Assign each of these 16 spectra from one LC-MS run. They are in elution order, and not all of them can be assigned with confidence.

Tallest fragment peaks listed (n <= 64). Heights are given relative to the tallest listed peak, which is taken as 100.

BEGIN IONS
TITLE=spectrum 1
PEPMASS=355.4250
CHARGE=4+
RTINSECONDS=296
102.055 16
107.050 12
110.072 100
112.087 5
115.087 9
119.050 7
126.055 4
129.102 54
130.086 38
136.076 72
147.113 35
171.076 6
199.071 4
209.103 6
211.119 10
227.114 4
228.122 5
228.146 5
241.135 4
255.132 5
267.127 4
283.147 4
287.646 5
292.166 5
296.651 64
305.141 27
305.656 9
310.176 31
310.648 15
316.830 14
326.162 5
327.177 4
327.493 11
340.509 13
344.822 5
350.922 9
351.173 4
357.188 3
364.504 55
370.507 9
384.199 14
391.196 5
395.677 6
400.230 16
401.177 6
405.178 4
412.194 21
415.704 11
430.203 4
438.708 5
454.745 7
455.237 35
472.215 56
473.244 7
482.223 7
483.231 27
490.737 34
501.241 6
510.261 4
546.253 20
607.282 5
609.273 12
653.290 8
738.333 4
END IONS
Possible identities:
1. ESRGAHAREDYK [90%]
Explained peaks: 102.055: a1, 110.072: imm(H), 112.087: imm(R-NH3), 129.102: y1-H2O, 130.086: y1-NH3, 136.076: imm(Y), 147.113: y1, 199.071: b2-H2O, 209.103: internal AH, 228.146: internal AR, 292.166: y2-H2O, 310.176: y2, 310.648: b6-H2O^2+, 350.922: precursor-H2O^4+, 351.173: precursor-H2O^4+ 13C, 357.188: internal ARE, 370.507: b10^3+, 391.196: y6^2+, 401.177: internal RED, 412.194: b4-H2O, 430.203: b4, 472.215: internal ARED, 473.244: a5, 483.231: b5-H2O, 501.241: b5, 546.253: b10-H2O^2+

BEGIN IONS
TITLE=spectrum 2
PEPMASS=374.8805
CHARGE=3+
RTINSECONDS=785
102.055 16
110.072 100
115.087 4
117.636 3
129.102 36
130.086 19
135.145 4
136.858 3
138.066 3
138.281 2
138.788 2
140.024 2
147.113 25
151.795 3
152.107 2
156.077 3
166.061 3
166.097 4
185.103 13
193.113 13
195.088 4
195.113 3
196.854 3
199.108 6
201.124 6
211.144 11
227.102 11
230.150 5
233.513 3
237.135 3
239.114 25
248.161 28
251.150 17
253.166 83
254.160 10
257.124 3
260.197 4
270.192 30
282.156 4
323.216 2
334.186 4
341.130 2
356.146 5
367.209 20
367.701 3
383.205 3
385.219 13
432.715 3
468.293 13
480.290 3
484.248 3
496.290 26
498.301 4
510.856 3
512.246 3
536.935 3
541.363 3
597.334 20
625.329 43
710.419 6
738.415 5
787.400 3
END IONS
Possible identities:
1. IRPEELHTK [99%]
Explained peaks: 102.055: imm(E), 110.072: imm(H), 129.102: y1-H2O, 130.086: y1-NH3, 147.113: y1, 193.113: y3^2+, 199.108: internal PE-CO, 227.102: internal PE, 230.150: y2-H2O, 239.114: internal HT, 248.161: y2, 251.150: internal LH, 253.166: b2-NH3, 254.160: internal RP, 270.192: b2, 356.146: internal PEE, 367.209: y3-H2O, 383.205: internal RPE, 385.219: y3, 468.293: a4, 480.290: y4-H2O, 496.290: b4, 498.301: y4, 512.246: internal RPEE, 597.334: a5, 625.329: b5, 710.419: a6, 738.415: b6

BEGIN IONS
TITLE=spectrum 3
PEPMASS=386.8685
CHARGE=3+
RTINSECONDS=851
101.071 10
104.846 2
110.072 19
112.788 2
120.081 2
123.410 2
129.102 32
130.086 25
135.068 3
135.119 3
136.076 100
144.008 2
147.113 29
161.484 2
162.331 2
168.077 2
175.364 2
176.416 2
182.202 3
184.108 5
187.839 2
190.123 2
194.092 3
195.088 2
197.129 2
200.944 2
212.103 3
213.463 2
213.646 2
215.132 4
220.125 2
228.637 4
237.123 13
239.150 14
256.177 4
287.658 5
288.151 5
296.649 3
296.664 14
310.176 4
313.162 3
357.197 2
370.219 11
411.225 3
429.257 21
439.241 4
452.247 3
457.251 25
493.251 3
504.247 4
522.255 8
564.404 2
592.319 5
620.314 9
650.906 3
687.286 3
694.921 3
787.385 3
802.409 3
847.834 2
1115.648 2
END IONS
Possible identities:
1. VRNSYQTYK [99%]
Explained peaks: 101.071: imm(Q), 129.102: y1-H2O, 130.086: y1-NH3, 136.076: imm(Y), 147.113: y1, 220.125: b4-H2O^2+, 239.150: b2-NH3, 256.177: b2, 310.176: y2, 370.219: b3, 411.225: y3, 429.257: a4, 439.241: b4-H2O, 457.251: b4, 522.255: y4-NH3, 592.319: a5, 620.314: b5

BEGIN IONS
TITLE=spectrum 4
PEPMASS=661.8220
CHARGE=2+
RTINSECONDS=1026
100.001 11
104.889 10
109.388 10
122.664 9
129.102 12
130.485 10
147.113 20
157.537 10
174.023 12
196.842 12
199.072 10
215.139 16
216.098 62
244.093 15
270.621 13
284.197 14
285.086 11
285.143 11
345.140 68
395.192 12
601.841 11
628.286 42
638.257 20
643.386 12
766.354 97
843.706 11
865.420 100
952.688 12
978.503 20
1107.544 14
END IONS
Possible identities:
1. TNELVC[Carbamidomethyl]TSRDK [99%]
Explained peaks: 129.102: y1-H2O, 147.113: y1, 199.072: b2-NH3, 216.098: b2, 244.093: internal NE, 345.140: b3, 766.354: y6, 865.420: y7, 978.503: y8, 1107.544: y9

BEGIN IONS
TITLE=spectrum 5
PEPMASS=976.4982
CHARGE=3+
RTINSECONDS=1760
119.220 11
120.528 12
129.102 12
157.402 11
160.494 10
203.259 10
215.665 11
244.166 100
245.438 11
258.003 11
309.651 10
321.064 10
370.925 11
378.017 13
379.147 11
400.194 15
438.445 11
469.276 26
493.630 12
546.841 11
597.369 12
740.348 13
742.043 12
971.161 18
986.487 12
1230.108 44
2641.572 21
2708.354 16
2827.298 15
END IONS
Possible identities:
1. RNEAPGSRDLAETNNQHQQALKPQPK [60%]
Explained peaks: 129.102: y1-H2O, 244.166: y2, 400.194: b3, 469.276: y4, 597.369: y5, 1230.108: b22^2+

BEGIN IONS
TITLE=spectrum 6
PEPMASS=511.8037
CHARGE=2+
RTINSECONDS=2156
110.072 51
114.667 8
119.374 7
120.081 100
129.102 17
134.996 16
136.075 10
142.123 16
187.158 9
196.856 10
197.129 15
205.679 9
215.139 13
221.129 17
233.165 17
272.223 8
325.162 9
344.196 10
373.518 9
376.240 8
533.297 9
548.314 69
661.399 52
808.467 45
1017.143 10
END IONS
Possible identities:
1. LTFISGRTK [90%]
Explained peaks: 120.081: imm(F), 129.102: y1-H2O, 197.129: b2-H2O, 215.139: b2, 344.196: b3-H2O, 548.314: y5, 661.399: y6, 808.467: y7

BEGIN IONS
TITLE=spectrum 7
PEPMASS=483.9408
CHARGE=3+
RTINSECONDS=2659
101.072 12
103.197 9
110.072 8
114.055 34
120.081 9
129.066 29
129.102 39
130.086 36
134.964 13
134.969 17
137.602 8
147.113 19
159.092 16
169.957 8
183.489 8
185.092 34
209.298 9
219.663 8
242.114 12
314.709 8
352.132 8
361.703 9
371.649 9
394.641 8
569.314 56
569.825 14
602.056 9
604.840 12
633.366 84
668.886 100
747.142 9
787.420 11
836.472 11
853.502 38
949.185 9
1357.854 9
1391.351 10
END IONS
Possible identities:
1. [Acetyl]-AAGAGARPAPRWVK [90%]
Explained peaks: 101.072: internal AG-CO, 114.055: b1, 129.066: internal AG, 129.102: y1-H2O, 130.086: y1-NH3, 147.113: y1, 159.092: imm(W), 185.092: b2, 242.114: b3, 633.366: y12^2+, 668.886: y13^2+, 836.472: y7-NH3, 853.502: y7

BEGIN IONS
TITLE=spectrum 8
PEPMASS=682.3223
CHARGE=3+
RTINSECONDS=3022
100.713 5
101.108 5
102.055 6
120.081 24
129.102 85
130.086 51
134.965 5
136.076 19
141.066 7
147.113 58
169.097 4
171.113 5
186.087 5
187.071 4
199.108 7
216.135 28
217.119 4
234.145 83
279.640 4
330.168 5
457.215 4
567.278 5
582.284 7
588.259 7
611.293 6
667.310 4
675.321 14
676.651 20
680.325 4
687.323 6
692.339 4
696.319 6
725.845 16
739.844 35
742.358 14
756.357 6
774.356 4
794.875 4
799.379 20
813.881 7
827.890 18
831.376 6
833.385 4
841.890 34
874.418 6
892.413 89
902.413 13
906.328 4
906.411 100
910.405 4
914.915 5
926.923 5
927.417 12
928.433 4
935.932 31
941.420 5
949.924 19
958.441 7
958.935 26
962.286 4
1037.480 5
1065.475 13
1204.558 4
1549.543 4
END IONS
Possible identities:
1. ANDRMVSGAYRQEFGESK [99%]
Explained peaks: 101.108: imm(K), 102.055: imm(E), 120.081: imm(F), 129.102: y1-H2O, 130.086: y1-NH3, 136.076: imm(Y), 147.113: y1, 186.087: b2, 187.071: internal GE, 216.135: y2-H2O, 217.119: y2-NH3, 234.145: y2, 457.215: b4, 567.278: y5, 582.284: y15^3+, 588.259: b5, 611.293: b11^2+, 675.321: b12^2+, 676.651: precursor-NH3^3+, 687.323: b6, 696.319: y6, 739.844: b13^2+, 774.356: b7, 794.875: y14^2+, 831.376: b8, 841.890: b15^2+, 874.418: a9, 902.413: b9, 906.411: b16^2+, 941.420: b17-NH3^2+, 949.924: b17^2+, 1037.480: a10, 1065.475: b10, 1204.558: b11-NH3

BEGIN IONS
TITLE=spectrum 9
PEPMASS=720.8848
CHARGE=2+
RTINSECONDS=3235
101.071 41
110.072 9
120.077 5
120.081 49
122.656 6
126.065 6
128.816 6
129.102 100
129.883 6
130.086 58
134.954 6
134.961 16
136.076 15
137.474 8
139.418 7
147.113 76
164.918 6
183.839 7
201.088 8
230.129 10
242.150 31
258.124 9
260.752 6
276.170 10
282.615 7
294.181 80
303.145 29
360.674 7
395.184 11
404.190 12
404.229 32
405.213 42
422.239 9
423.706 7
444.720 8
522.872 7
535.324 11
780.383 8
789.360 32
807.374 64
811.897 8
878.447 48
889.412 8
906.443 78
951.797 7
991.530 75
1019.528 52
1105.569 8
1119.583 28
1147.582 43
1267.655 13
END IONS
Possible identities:
1. YRANTNSVIQFK [99%]
Explained peaks: 101.071: imm(Q), 120.081: imm(F), 129.102: y1-H2O, 130.086: y1-NH3, 136.076: imm(Y), 147.113: y1, 242.150: internal IQ, 276.170: y2-H2O, 294.181: y2, 303.145: b2-NH3, 360.674: b6^2+, 395.184: b7-H2O^2+, 404.190: b7^2+, 404.229: y3-H2O, 405.213: y3-NH3, 422.239: y3, 444.720: b8-H2O^2+, 535.324: y4, 789.360: b7-H2O, 807.374: b7, 878.447: a8, 889.412: b8-NH3, 906.443: b8, 991.530: a9, 1019.528: b9, 1119.583: a10, 1147.582: b10

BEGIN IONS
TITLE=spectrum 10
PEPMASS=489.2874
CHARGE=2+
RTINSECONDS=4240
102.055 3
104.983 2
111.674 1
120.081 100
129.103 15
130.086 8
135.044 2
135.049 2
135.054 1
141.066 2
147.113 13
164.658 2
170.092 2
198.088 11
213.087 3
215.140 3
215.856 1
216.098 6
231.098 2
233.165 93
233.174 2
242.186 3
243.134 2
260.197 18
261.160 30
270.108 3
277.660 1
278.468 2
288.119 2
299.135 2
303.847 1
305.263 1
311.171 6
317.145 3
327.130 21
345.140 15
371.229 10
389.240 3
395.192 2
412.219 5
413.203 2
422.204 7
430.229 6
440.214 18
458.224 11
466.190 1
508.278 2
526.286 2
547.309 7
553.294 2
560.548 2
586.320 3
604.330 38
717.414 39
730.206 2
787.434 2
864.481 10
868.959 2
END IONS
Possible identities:
1. IFIGGTELK [99%]
Explained peaks: 102.055: imm(E), 120.081: imm(F), 129.103: y1-H2O, 130.086: y1-NH3, 147.113: y1, 198.088: internal GGT-H2O, 213.087: internal TE-H2O, 215.140: internal EL-CO, 216.098: internal GGT, 231.098: internal TE, 233.165: a2, 242.186: y2-H2O, 243.134: internal EL, 260.197: y2, 261.160: b2, 270.108: internal GTE-H2O, 288.119: internal GTE, 345.140: internal GGTE, 371.229: y3-H2O, 389.240: y3, 547.309: y5, 586.320: y6-H2O, 604.330: y6, 717.414: y7, 864.481: y8

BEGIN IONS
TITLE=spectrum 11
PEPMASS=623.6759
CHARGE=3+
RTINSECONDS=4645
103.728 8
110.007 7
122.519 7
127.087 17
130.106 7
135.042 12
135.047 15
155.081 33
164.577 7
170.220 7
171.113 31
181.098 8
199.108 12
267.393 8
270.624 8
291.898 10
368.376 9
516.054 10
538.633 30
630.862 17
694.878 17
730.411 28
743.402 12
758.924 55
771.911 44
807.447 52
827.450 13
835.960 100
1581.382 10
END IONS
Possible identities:
1. TPGPGAQSALRALARSGMK [90%]
Explained peaks: 127.087: internal PG-CO, 155.081: internal PG, 171.113: a2, 181.098: b2-H2O, 199.108: b2, 538.633: y16^3+, 630.862: y12^2+, 730.411: y14^2+, 758.924: y15^2+, 807.447: y16^2+, 827.450: y17-NH3^2+, 835.960: y17^2+

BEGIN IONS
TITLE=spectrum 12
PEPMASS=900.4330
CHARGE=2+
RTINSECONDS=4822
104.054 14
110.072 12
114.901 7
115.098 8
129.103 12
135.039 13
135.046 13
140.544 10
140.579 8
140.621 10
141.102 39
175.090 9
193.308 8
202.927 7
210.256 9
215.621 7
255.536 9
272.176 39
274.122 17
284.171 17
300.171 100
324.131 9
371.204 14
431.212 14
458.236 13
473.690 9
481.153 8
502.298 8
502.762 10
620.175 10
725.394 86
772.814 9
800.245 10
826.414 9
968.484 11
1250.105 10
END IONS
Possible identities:
1. LWMAAMQQDPVASSHK [90%]
Explained peaks: 104.054: imm(M), 110.072: imm(H), 129.103: y1-H2O, 272.176: a2, 274.122: internal MAA, 284.171: y2, 300.171: b2, 371.204: y3, 431.212: b3, 458.236: y4, 725.394: y7, 968.484: y9

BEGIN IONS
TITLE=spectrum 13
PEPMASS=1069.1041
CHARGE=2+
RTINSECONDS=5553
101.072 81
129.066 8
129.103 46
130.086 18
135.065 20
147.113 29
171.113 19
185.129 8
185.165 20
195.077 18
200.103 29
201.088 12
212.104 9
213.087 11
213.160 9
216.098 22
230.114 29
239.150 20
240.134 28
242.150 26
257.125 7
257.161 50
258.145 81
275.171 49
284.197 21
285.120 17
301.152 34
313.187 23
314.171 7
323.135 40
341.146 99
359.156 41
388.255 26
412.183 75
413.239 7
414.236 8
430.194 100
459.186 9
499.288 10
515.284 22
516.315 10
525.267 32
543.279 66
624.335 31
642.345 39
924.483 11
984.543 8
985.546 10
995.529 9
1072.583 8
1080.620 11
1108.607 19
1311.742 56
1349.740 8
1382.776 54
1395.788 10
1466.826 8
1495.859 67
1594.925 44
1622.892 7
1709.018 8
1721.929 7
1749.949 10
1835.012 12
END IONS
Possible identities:
1. ETQALVLAPTRELAQQIQK [99%]
Explained peaks: 101.072: imm(Q), 129.103: y1-H2O, 130.086: y1-NH3, 147.113: y1, 185.129: internal AL, 185.165: internal LV-CO, 200.103: internal QA, 212.104: internal TQ-H2O, 213.087: b2-H2O, 213.160: internal LV, 230.114: internal TQ, 242.150: internal QI, 257.125: internal QQ, 257.161: y2-H2O, 258.145: y2-NH3, 275.171: y2, 284.197: internal ALV, 301.152: internal TQA, 313.187: internal QAL, 314.171: internal ELA, 341.146: b3-H2O, 359.156: b3, 388.255: y3, 412.183: b4-H2O, 414.236: internal TQAL, 430.194: b4, 499.288: y4-NH3, 515.284: a5, 516.315: y4, 525.267: b5-H2O, 543.279: b5, 624.335: b6-H2O, 642.345: b6, 1311.742: y11, 1382.776: y12, 1495.859: y13, 1594.925: y14, 1749.949: b16

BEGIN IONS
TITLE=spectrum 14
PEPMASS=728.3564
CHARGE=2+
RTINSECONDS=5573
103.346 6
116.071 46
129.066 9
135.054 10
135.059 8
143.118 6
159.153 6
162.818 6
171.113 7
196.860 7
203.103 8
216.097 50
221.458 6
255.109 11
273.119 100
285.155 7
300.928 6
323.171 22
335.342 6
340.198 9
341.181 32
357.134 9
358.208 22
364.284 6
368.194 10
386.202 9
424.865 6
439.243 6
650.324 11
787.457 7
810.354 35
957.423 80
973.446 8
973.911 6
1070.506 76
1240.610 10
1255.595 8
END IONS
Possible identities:
1. TNGILFC[Carbamidomethyl]GRFSSP [99%]
Explained peaks: 116.071: y1, 143.118: internal GI-CO, 171.113: internal GI, 203.103: y2, 216.097: b2, 255.109: b3-H2O, 273.119: b3, 285.155: internal NGI, 358.208: a4, 368.194: b4-H2O, 386.202: b4, 650.324: y6, 810.354: y7, 957.423: y8, 1070.506: y9, 1240.610: y11

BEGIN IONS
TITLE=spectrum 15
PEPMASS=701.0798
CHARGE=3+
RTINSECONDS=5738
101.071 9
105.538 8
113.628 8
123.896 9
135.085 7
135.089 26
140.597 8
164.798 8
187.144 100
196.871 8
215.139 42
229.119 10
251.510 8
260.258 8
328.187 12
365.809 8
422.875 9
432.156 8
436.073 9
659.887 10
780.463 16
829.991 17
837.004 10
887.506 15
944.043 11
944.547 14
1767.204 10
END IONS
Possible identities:
1. TLIDVLQPLIAEHQARRK [90%]
Explained peaks: 101.071: imm(Q), 187.144: a2, 215.139: b2, 229.119: internal ID, 328.187: internal IDV, 659.887: y11^2+, 780.463: y13^2+, 829.991: y14^2+, 887.506: y15^2+, 944.043: y16^2+, 944.547: y16^2+ 13C

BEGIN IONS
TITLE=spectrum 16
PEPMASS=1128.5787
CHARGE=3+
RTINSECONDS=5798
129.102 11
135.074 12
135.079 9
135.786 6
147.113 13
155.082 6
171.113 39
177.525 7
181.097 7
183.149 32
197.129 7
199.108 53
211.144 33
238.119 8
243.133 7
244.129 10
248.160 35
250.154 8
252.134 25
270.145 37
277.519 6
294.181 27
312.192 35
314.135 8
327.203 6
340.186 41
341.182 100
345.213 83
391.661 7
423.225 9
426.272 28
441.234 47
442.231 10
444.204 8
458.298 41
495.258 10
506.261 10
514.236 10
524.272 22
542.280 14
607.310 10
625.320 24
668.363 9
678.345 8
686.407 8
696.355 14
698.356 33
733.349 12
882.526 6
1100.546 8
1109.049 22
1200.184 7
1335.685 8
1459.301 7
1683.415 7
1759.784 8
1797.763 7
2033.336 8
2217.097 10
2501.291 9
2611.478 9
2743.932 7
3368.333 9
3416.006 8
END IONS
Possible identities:
1. TPIETTAPTAAIPGTNMYNTDRANPVLDLPTK [90%]
Explained peaks: 129.102: y1-H2O, 147.113: y1, 155.082: internal PG, 171.113: a2, 181.097: b2-H2O, 183.149: internal PI-CO, 197.129: internal PV, 199.108: b2, 211.144: internal PI, 243.133: internal IE, 244.129: internal TAA, 248.160: y2, 252.134: internal TAP-H2O, 270.145: internal TAP, 294.181: b3-H2O, 312.192: b3, 327.203: y3-H2O, 340.186: internal PIE, 341.182: internal APTA, 345.213: y3, 423.225: b4-H2O, 441.234: b4, 458.298: y4, 524.272: b5-H2O, 542.280: b5, 625.320: b6-H2O, 686.407: y6, 696.355: b7-H2O, 882.526: y8, 1100.546: y20-NH3^2+, 1109.049: y20^2+, 1335.685: y25^2+, 2217.097: y20

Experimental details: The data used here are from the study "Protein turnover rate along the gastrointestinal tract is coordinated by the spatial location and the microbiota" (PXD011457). Sampled organism(s): Mus musculus. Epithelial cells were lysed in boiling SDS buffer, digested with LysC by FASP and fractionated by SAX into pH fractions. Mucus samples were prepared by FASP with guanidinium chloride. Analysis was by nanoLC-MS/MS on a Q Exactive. The sample: fraction: SAX fraction pH 11. The method of fragmentation was HCD.